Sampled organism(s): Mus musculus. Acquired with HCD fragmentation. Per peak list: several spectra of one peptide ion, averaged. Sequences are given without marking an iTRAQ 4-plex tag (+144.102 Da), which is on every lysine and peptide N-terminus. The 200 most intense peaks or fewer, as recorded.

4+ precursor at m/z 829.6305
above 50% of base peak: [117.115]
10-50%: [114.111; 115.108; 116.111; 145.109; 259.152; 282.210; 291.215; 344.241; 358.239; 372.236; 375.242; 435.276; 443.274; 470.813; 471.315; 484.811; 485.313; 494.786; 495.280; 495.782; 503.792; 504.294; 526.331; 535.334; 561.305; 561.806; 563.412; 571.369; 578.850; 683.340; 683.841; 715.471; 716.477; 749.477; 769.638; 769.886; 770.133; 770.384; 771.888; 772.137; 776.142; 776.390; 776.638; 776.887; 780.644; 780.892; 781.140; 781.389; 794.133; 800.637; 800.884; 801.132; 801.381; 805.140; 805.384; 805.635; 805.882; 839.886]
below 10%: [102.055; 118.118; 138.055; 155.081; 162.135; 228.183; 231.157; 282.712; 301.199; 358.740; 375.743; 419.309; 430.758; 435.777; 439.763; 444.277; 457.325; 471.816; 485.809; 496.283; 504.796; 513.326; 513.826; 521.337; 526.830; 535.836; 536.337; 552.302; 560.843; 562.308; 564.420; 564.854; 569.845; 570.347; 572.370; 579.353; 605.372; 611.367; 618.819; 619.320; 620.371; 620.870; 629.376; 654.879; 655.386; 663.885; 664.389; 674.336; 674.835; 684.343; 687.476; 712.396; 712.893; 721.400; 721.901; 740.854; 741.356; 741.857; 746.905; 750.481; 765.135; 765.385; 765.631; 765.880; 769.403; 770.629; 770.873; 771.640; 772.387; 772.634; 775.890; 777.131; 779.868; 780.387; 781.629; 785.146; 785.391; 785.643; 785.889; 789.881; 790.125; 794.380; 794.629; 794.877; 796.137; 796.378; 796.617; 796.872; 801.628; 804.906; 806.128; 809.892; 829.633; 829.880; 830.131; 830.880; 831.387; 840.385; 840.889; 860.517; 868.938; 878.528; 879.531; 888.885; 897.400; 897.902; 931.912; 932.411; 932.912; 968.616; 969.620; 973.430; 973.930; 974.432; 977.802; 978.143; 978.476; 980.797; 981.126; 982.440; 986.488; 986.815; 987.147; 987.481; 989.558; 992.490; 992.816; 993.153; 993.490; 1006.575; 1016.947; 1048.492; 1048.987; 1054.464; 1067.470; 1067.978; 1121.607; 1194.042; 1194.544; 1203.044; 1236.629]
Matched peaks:
291.215: y1 +K
563.412: y2 +K
282.210: y2^2
749.477: y4 +GE
375.242: y4^2
439.763: y5^2 +E
1006.575: y6 +Q
503.792: y6^2
1121.607: y7 +D
561.305: y7^2
683.340: y9^2 +ED
740.854: y10^2 +D
259.152: b1 +N
372.236: b2 +L
443.274: b3 +A
715.471: b4 +K
358.239: b4^2
435.276: b6^2 +PG
968.616: b7 +V
484.811: b7^2
535.334: b8^2 +T
430.758: y5-H2O^2
989.558: y6-NH3
494.786: y6-H2O^2
495.280: y6-NH3^2
552.302: y7-H2O^2
674.336: y9-H2O^2
796.378: y11-H2O^2
839.886: y12-H3PO4^2
897.400: y13-H3PO4^2
526.331: b8-H2O^2
569.845: b9-H3PO4^2
620.371: b10-H3PO4^2
663.885: b11-H3PO4^2
721.400: b12-H3PO4^2
231.157: a1
344.241: a2
687.476: a4
805.140: parent-H3PO4^4
829.633: parent^4
155.081: int(PG)
457.325: int(LAK)
102.055: imm E
145.109: intact tag
114.111: reporter
115.108: reporter
116.111: reporter
117.115: reporter
118.118: reporter iso1
282.712: y2^2 iso1
358.740: b4^2 iso1
375.743: y4^2 iso1
435.777: b6^2 iso1
444.277: b3 iso1
485.313: b7^2 iso1
485.809: b7^2 iso2
495.782: y6-NH3^2 iso1
496.283: y6-NH3^2 iso2
504.294: y6^2 iso1
504.796: y6^2 iso2
526.830: b8-H2O^2 iso1
535.836: b8^2 iso1
536.337: b8^2 iso2
561.806: y7^2 iso1
562.308: y7^2 iso2
564.420: y2 iso1
570.347: b9-H3PO4^2 iso1
620.870: b10-H3PO4^2 iso1
664.389: b11-H3PO4^2 iso1
674.835: y9-H2O^2 iso1
683.841: y9^2 iso1
684.343: y9^2 iso2
716.477: b4 iso1
721.901: b12-H3PO4^2 iso1
741.356: y10^2 iso1
741.857: y10^2 iso2
750.481: y4 iso1
796.872: y11-H2O^2 iso1
805.384: parent-H3PO4^4 iso1
805.635: parent-H3PO4^4 iso2
805.882: parent-H3PO4^4 iso3
829.880: parent^4 iso1
830.131: parent^4 iso2
840.385: y12-H3PO4^2 iso1
840.889: y12-H3PO4^2 iso2
897.902: y13-H3PO4^2 iso1
969.620: b7 iso1
Best candidate: NLAKPGVTS(ph)TSDS(ph)EDEDDQEGEKK - 35%; or NLAKPGVTSTS(ph)DS(ph)EDEDDQEGEKK - 25%; or NLAKPGVT(ph)STSDS(ph)EDEDDQEGEKK - 20%; or NLAKPGVTST(ph)SDS(ph)EDEDDQEGEKK - 15%
Species: Mus musculus